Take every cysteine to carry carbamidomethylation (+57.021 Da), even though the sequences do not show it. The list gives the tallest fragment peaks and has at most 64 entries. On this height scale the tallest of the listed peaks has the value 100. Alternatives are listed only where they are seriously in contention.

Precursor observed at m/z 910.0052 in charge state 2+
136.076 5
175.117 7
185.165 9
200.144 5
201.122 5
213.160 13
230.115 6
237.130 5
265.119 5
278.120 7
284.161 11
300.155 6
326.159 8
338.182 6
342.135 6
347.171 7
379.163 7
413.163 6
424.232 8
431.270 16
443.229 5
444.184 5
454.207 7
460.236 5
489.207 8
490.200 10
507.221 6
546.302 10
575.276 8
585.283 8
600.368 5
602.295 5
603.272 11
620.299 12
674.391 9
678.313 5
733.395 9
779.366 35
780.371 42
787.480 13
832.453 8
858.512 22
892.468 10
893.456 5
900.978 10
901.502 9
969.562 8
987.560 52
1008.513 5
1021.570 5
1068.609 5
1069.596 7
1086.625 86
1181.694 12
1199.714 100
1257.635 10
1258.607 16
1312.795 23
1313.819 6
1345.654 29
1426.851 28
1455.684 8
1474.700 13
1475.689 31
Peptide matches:
* GATYNIIVEALKDQKR, 99%
PTMs: none
Mass error: -2.3 ppm
Share of listed intensity explained: 61%
Bonds covered: 12 of 15
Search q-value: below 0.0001
Precursor neutral mass: 1817.996 Da
Residues the ladder does not order: G1-T3, Q14-K15
Assignments: imm(Y) = 136.076, y1 = 175.117, int IV-CO = 185.165, int IV = 213.160, b3 = 230.115, int TY = 265.119, int VEA = 300.155, int TYN = 379.163, y3 = 431.270, b5-H2O = 489.207, b5-NH3 = 490.200, b5 = 507.221, y4 = 546.302, y10++ = 600.368, b6-H2O = 602.295, b6-NH3 = 603.272, b6 = 620.299, y5 = 674.391, b7 = 733.395, y6 = 787.480, b8 = 832.453, y7 = 858.512, p-NH3++ = 901.502, y8-H2O = 969.562, y8 = 987.560, y9-H2O = 1068.609, y9-NH3 = 1069.596, y9 = 1086.625, y10-H2O = 1181.694, y10 = 1199.714, y11 = 1312.795, y12 = 1426.851

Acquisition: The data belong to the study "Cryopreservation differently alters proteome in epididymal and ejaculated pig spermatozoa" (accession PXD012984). The sample is from Sus scrofa domesticus. Peptides were generated by digestion with trypsin. Spectra from TripleTOF 5600.